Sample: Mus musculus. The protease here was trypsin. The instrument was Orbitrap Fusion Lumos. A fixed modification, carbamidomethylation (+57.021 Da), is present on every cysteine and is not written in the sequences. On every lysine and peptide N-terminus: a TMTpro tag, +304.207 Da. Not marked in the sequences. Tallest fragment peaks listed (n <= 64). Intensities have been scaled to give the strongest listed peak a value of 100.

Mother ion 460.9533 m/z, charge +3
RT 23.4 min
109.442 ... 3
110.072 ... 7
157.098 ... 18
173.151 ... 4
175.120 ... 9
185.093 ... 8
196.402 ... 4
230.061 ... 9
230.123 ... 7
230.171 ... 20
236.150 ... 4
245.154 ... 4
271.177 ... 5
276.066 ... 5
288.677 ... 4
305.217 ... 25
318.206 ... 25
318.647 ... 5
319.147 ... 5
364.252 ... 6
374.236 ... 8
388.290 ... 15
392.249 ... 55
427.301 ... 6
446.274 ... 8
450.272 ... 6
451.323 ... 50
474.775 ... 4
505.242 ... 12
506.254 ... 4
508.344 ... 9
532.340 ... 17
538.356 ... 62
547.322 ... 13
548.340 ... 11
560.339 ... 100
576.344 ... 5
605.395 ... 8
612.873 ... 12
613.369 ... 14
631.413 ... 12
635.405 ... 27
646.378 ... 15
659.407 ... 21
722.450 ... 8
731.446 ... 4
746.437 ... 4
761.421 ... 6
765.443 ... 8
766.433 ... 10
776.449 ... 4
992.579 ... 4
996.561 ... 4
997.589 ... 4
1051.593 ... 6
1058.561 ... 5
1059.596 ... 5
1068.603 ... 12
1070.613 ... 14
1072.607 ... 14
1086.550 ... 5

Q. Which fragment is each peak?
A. [(157.098, "internal SP-CO"), (185.093, "internal SP"), (305.217, "whole tag"), (318.206, "y3^2+"), (364.252, "a1"), (392.249, "b1"), (451.323, "y1"), (532.340, "a3"), (538.356, "y2"), (560.339, "b3"), (631.413, "a4"), (635.405, "y3"), (659.407, "b4"), (722.450, "y4"), (746.437, "b5")]

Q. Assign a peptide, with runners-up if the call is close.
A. SPAVSPSK - 98%

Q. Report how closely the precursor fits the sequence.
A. Theory gives m/z 460.9496; the error is then +8.0 ppm.

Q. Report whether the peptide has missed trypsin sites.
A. None present.

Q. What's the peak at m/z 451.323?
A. Peak at m/z 451.323, assigned y1: the last residue (K), charge 1+.

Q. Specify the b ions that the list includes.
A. b1, b3, b4 and b5.